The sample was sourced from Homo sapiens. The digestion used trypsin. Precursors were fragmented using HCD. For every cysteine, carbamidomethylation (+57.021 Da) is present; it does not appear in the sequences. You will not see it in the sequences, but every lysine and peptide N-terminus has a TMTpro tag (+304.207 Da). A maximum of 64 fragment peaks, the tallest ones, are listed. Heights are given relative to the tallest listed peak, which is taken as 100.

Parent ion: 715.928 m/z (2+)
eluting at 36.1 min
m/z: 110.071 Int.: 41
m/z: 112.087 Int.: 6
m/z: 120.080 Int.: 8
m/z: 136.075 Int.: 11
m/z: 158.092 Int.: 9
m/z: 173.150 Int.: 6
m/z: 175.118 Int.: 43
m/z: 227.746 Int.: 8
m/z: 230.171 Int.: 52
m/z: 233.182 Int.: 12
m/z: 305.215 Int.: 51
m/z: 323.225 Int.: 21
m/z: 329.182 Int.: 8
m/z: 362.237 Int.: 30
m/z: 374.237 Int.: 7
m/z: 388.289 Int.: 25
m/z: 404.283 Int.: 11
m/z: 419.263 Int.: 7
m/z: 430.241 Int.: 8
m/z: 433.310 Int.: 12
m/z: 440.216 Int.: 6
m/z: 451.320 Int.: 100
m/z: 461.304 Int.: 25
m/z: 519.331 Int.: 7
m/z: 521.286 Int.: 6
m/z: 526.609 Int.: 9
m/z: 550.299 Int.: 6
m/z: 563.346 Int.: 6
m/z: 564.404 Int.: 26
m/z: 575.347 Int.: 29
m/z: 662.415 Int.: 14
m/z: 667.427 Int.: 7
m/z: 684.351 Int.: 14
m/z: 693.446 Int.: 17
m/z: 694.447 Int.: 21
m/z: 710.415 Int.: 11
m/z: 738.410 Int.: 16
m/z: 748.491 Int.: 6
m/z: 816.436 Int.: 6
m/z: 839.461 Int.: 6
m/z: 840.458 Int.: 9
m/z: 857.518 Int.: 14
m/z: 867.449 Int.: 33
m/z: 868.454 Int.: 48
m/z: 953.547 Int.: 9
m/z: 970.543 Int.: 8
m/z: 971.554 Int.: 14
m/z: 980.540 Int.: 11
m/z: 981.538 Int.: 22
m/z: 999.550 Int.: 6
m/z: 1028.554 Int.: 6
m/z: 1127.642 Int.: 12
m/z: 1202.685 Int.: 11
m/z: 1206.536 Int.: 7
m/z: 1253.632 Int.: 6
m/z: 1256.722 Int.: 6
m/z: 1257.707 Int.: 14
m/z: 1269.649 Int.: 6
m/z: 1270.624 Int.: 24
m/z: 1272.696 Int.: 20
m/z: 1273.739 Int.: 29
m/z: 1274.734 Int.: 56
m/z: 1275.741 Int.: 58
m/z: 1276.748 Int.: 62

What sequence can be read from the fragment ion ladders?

Precursor record: m/z 715.928 | charge 2+ | neutral mass 1429.841 Da.

y ions: C-terminus first, starting mass water plus a proton (19.018):
y1 451.320: +432.302 = K(+304.21)
y2 564.404: +113.084 = L/I
y3 693.446: +129.042 = E
What is left from the last y ion to MH+: 737.40 = an unresolved gap

b fragments, read from the N-terminus, starting with one proton (1.007):
b1 362.237: +361.230 = G with the terminal +304.21
b2 461.304: +99.067 = V
b3 575.347: +114.043 = N
b4 738.410: +163.063 = Y
b5 867.449: +129.039 = E
b6 980.540: +113.091 = L/I
From the final b ion to the whole peptide (MH+ minus water): 432.30 = K(+304.21)

The match is the peptide GVNYEIK. Its calculated mass is 1429.843 Da. Telling L from I takes more than these masses.

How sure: very high, 99%
Assignments: 451.320 [y1+], 564.404 [y2+], 693.446 [y3+], 362.237 [b1+], 461.304 [b2+], 575.347 [b3+], 738.410 [b4+], 867.449 [b5+], 980.540 [b6+], 433.310 [a2+], 710.415 [a4+], 839.461 [a5+], 136.075 [Imm-Y], 305.215 [tag ion]